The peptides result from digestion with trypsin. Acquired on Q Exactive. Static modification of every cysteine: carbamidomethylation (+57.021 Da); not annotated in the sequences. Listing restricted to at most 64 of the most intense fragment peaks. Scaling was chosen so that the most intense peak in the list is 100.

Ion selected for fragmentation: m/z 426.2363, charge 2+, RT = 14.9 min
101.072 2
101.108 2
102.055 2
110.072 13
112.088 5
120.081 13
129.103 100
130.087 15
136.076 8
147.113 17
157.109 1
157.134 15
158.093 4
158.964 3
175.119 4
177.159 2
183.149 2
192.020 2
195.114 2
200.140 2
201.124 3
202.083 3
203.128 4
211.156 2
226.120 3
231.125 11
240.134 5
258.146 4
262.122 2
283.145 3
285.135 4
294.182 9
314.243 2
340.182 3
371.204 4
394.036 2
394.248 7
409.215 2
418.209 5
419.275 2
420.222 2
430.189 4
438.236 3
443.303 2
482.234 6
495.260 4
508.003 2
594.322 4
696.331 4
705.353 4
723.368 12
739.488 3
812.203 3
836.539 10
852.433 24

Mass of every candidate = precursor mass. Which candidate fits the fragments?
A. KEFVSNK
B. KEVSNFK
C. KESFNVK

B, KEVSNFK. Looking at matched b and y ions, we get 5 for A, 7 for B and 5 for C.

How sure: firm
Ions assigned: 129.103 = y(1)-H2O | 147.113 = y(1) | 130.087 = y(1)-NH3 | 120.081 = imm(F) | 723.368 = y(6) | 294.182 = y(2) | 240.134 = b(2)-H2O | 495.260 = y(4) | 594.322 = y(5) | 258.146 = b(2) | 705.353 = b(6) | 101.108 = a(1) | 102.055 = imm(E)